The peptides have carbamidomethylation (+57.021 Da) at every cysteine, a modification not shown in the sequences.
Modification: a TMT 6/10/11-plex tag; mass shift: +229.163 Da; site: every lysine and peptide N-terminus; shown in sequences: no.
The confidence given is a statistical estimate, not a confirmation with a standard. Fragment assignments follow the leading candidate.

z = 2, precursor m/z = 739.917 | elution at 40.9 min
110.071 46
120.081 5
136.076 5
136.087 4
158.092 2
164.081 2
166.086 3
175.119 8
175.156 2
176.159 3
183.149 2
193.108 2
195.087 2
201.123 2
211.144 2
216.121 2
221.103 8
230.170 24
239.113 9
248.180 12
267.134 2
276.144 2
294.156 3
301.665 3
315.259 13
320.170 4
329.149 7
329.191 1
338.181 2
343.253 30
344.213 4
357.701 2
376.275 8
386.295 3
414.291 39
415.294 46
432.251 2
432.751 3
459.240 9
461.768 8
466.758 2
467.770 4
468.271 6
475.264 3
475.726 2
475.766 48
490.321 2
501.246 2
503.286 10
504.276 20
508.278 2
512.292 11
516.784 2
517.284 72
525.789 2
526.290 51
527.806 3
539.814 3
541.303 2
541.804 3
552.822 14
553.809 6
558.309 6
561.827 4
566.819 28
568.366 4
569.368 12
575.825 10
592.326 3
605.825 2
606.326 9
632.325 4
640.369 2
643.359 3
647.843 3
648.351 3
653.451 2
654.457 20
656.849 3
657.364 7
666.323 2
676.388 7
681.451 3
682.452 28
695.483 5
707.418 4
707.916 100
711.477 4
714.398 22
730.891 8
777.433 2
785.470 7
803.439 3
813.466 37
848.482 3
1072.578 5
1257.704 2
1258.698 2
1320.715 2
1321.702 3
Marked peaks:
* 175.119 = y1
* 803.439 = y7
* 343.253 = b1
* 490.321 = b2
* 676.388 = b4
* 777.433 = b5
* 158.092 = y1-NH3
* 517.284 = y4-NH3
* 1072.578 = y10-CH4SO
* 315.259 = a1
* 707.916 = p-CH4SO++
* 120.081 = imm F
* 230.170 = whole tag
Match: IFADTAPIVM[Oxidation]R - highly likely
Molecular formula: C64[13C]4H112N15[15N]O18S | Calculated mass: 1477.8166 Da | Intensity explained: 28% | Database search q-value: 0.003 | Measured neutral mass: 1477.819 Da

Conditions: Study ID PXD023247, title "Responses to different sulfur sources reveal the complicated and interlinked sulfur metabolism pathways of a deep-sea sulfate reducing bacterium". The sample originates from Oceanidesulfovibrio marinus. Sample conditions: run type: fraction series; strain: CS1; material: cells. Protein digestion was performed with trypsin. Data were collected with HCD fragmentation on Q Exactive Plus.